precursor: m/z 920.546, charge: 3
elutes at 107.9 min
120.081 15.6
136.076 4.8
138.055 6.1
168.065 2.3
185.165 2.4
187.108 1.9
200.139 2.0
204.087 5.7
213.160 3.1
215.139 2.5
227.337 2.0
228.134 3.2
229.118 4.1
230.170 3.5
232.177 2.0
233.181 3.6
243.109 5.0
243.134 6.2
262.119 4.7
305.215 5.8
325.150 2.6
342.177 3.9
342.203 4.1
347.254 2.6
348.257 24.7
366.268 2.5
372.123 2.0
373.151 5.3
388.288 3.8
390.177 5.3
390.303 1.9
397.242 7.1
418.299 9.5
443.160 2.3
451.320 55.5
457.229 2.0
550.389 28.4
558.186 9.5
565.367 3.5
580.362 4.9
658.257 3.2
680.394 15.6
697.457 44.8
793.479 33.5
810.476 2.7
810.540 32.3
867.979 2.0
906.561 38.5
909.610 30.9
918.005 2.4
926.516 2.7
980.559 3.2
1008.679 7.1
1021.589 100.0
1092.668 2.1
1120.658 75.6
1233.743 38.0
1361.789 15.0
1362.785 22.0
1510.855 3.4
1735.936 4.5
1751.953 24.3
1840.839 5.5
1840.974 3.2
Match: [TMTpro]-LFDLLDVLEFNQVVIFVK[TMTpro] [99%]
PTMs: a TMTpro tag on the N-terminus and a TMTpro tag on K18
Elemental formula: C121[13C]14H213N23[15N]4O33
Calculated monoisotopic mass: 2758.6170 Da
Share of listed intensity explained: 81%
Cleavages seen: 15 of 17
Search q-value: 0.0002
Measured neutral mass: 2758.616 Da
Order not shown by the fragments: F10-Q12
Ion assignments: b6 (1021.589) | b7 (1120.658) | y1 (451.320) | y3 (697.457) | b5 (906.561) | b8 (1233.743) | b4 (793.479) | y4 (810.540) | y5 (909.610) | y2 (550.389) | b12 (1751.953) | b9 (1362.785) | imm. F (120.081) | b3 (680.394) | b1 (418.299) | y6 (1008.679) | int LE (243.134) | tag ion (305.215) | int FNQ (390.177) | int NQ (243.109) | int FN (262.119) | int DLL (342.203) | int DL (229.118) | int NQV (342.177) | b2 (565.367) | int QV (228.134) | int VL (213.160) | int LE-CO (215.139) | int VL-CO (185.165) | a7 (1092.668) | int DLLD (457.229) | int QV-CO (200.139) | a1 (390.303)

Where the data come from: Sampled organism(s): Rattus norvegicus. Conditions of this sample: material: hippocampus; time: aged (70 weeks old at start); tmt mix: ethanol gavage and water gavage rats; fraction: 23. Peptides were generated by digestion with trypsin. The spectra were recorded on Q Exactive HF.